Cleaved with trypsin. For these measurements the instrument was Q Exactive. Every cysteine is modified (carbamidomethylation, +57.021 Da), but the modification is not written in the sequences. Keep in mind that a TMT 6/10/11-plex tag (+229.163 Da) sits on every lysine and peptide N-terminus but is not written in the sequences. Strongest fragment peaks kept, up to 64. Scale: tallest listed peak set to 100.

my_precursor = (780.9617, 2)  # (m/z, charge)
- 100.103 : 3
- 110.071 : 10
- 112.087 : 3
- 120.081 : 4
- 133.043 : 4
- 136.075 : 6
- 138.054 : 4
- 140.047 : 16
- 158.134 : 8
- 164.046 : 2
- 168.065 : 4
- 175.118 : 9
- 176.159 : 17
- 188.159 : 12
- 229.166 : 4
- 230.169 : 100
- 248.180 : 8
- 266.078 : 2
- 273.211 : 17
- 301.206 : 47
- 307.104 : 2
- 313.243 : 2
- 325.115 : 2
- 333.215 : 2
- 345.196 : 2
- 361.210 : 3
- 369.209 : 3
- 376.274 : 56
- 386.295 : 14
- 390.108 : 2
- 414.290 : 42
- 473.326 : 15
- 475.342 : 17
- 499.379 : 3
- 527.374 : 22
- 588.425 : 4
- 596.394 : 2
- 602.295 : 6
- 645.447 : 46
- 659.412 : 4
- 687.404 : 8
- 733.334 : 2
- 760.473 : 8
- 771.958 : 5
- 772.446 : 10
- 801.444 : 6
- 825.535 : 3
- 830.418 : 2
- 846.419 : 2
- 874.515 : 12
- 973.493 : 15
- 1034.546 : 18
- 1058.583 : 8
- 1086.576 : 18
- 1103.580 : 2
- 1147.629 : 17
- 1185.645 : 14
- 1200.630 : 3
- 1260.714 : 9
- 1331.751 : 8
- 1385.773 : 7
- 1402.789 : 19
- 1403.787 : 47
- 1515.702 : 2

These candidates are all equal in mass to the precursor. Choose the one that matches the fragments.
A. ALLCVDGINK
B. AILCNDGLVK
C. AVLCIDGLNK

Result: B, AILCNDGLVK.

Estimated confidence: 99%
Interpreted peaks:
376.274	y(1)
475.342	y(2)
588.425	y(3)
645.447	y(4)
760.473	y(5)
874.515	y(6)
1034.546	y(7)
1147.629	y(8)
1260.714	y(9)
301.206	b(1)
414.290	b(2)
527.374	b(3)
687.404	b(4)
801.444	b(5)
973.493	b(7)
1086.576	b(8)
1185.645	b(9)
273.211	a(1)
386.295	a(2)
499.379	a(3)
659.412	a(4)
1058.583	a(8)
771.958	p-H2O^2
772.446	p-NH3^2
390.108	int(CND)
133.043	imm C(cam)
230.169	intact tag